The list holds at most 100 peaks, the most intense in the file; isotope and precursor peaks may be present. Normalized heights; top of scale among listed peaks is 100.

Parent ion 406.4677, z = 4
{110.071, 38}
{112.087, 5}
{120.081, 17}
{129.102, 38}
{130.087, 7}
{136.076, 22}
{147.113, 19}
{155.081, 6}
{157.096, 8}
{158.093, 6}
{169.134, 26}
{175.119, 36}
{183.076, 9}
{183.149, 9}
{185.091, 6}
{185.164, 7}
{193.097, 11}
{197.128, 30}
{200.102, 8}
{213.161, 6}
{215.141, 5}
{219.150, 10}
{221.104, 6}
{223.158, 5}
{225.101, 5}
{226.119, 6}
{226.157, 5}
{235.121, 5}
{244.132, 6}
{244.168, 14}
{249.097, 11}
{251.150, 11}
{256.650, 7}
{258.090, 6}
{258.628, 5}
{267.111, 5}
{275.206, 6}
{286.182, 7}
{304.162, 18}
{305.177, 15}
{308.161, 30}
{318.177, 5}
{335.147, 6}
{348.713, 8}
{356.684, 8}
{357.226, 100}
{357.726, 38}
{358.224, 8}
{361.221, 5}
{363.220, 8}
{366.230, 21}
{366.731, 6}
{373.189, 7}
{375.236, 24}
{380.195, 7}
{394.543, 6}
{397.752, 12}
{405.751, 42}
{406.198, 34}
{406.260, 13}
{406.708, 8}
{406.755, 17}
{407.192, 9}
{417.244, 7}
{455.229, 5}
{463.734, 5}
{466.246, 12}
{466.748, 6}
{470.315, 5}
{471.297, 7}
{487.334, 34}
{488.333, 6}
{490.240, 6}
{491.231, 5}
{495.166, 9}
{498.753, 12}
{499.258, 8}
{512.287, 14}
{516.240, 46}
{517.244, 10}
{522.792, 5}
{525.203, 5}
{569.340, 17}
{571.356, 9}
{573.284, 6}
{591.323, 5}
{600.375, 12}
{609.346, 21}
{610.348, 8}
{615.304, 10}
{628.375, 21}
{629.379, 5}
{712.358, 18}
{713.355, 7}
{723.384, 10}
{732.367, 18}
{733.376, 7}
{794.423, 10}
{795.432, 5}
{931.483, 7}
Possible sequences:
- AQLEHLHANPHSLR: confident, 99%
Modified residues: none | Bonds covered: 10 of 13 | Protein: Ephrin type-A receptor 1 (EPHA1, A0A3Q1MJW2) | Organism: Bos taurus | Order taken from the database: A1-Q2, L3-E4, S12-L13
What each peak is: 110.071 -> Imm-H, 112.087 -> Imm-R-NH3, 158.093 -> y1-NH3, 175.119 -> y1, 183.076 -> b2-NH3, 200.102 -> b2, 256.650 -> y4(2+), 305.177 -> y5(2+), 357.226 -> y3-H2O, 375.236 -> y3, 380.195 -> int LEH, 394.543 -> y10(3+), 466.246 -> y8(2+), 466.748 -> y8(2+) 13C, 498.753 -> b9-H2O(2+), 499.258 -> b9-H2O(2+) 13C, 512.287 -> y4, 522.792 -> y9(2+), 591.323 -> y10(2+), 609.346 -> y5, 610.348 -> y5 13C, 723.384 -> y6, 794.423 -> y7, 795.432 -> y7 13C, 931.483 -> y8

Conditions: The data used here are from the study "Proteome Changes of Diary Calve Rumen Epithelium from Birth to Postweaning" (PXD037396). In terms of species, the sample is from Bos taurus. Sample conditions: strain: Holstein; material: rumen epithelium. Digestion was done with trypsin. Mass spectrometer: Q Exactive HF. Fragmentation method: HCD.